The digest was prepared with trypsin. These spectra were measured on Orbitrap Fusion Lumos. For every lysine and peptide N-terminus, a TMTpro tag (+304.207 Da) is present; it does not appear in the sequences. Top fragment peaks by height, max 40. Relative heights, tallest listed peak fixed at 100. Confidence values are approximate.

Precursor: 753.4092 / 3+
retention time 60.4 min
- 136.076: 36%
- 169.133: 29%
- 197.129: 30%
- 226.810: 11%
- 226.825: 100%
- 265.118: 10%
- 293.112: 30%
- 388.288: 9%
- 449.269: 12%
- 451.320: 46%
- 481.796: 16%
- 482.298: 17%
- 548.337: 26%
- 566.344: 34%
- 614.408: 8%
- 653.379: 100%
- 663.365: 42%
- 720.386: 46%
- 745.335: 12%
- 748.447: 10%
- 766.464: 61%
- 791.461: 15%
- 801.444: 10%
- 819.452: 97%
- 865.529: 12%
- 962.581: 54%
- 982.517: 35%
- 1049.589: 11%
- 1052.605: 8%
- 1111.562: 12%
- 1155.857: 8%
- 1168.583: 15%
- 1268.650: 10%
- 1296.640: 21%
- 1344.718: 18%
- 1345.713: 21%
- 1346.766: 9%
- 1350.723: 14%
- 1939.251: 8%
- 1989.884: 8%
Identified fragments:
653.38 → y3+
819.45 → b6+
766.46 → y4+
962.58 → y6+
720.39 → b5+
451.32 → y1+
663.37 → b4+
136.08 → Y immonium
982.52 → b7+
566.34 → y2+
197.13 → PV internal
293.11 → YE internal
169.13 → PV-CO internal
548.34 → b3+
1296.64 → b10+
482.30 → y6++ 13C
481.80 → y6++
791.46 → a6+
1168.58 → b9+
1111.56 → b8+
865.53 → y5+
449.27 → b2+
748.45 → y4-H2O+
801.44 → b6-H2O+
265.12 → YE-CO internal
1268.65 → a10+
Potential peptides:
1. GSVN[Deamidated]GVYEGQPVISDK (prob. 99%)
PTMs: deamidation on N4; Formula: C87[13C]14H162N20[15N]4O33; Calculated mass: 2257.2087 Da; Mass error: -1.3 ppm; Share of listed intensity explained: 77%; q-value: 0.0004